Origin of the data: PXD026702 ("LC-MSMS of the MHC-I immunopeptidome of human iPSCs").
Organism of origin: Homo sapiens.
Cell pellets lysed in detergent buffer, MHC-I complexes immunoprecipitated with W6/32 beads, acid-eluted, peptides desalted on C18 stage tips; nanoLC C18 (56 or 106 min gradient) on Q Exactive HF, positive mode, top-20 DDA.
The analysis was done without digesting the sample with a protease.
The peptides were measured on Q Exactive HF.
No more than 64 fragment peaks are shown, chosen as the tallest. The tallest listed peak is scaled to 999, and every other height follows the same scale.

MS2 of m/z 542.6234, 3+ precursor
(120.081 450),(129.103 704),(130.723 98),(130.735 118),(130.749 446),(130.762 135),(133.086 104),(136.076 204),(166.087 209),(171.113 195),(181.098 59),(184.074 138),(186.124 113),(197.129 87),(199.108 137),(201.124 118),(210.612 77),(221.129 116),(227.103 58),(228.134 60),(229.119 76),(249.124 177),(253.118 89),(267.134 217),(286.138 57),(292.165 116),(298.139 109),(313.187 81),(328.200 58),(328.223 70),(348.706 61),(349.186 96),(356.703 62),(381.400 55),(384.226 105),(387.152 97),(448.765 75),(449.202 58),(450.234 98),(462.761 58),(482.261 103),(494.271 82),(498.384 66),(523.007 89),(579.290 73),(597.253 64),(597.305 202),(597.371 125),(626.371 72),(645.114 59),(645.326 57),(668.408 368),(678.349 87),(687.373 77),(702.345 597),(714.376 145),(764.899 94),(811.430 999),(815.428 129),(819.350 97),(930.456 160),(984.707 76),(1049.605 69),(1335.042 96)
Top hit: PTGKQLADIGYKTFS
Probability: 0.99
Formula: C74H116N18O23; Calculated monoisotopic mass: 1624.8461 Da; Precursor error: +1.4 ppm; Explained intensity: 53%; Backbone bonds with an ion: 10 of 14; Protein's organism: Homo sapiens; Measured neutral mass: 1624.848 Da; Residues whose order the peaks leave open: G3-K4, Q5-L6, K12-T13, F14-S15
Marked peaks:
ion	m/z
imm(F)	120.081
imm(Y)	136.076
a2	171.113
b2-H2O	181.098
GK internal	186.124
b2	199.108
DI-CO internal	201.124
TF-CO internal	221.129
a3	228.134
DI internal	229.119
TF internal	249.124
y2	253.118
DIG internal	286.138
YK internal	292.165
b6++	313.187
b7++	348.706
GYK internal	349.186
b4	384.226
DIGY internal	449.202
GYKT internal	450.234
b9++	462.761
y4	482.261
b5-H2O	494.271
y5	645.326
b13++	687.373
y6	702.345
y13++	714.376
y14++	764.899
b8	811.430
y7	815.428
y8	930.456